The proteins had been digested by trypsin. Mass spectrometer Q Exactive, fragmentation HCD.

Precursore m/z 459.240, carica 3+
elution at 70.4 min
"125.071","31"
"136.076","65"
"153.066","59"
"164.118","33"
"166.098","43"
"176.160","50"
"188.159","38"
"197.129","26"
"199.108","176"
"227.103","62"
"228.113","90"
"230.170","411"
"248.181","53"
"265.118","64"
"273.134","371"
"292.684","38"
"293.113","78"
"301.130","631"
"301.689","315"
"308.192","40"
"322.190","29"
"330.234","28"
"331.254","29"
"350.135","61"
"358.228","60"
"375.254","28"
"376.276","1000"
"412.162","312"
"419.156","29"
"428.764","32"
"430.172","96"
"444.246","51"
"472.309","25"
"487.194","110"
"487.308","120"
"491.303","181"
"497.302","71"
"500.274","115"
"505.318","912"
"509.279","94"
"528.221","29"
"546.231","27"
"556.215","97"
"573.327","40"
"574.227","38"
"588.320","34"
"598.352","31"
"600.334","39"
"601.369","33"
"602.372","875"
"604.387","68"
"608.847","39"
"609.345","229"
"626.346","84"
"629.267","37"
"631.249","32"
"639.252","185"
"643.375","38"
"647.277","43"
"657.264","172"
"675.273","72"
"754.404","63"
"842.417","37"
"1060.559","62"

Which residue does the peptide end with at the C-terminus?
Residue: lysine (K).

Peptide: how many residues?
A total of 10 residues.

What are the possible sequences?
HYEGSTVPEK[+229.1629], 99%

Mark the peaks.
* 376.28 = y1
* 505.32 = y2
* 602.37 = y3
* 301.13 = b2
* 230.17 = tag ion
* 273.13 = a2
* 301.69 = y3++
* 412.16 = b3-H2O
* 199.11 = int(PE-CO)
* 657.26 = b6-H2O
* 487.31 = y2-H2O
* 487.19 = b4
* 556.22 = b5-H2O
* 430.17 = b3
* 293.11 = int(YE)
* 675.27 = b6
* 136.08 = Y immonium
* 265.12 = int(YE-CO)
* 227.10 = int(PE)
* 350.14 = int(YEG)
* 647.28 = a6
* 574.23 = b5
* 292.68 = y3-H2O++
* 546.23 = a5
* 197.13 = int(VP)

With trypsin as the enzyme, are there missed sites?
No, none.

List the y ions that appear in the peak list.
y1, y2 and y3.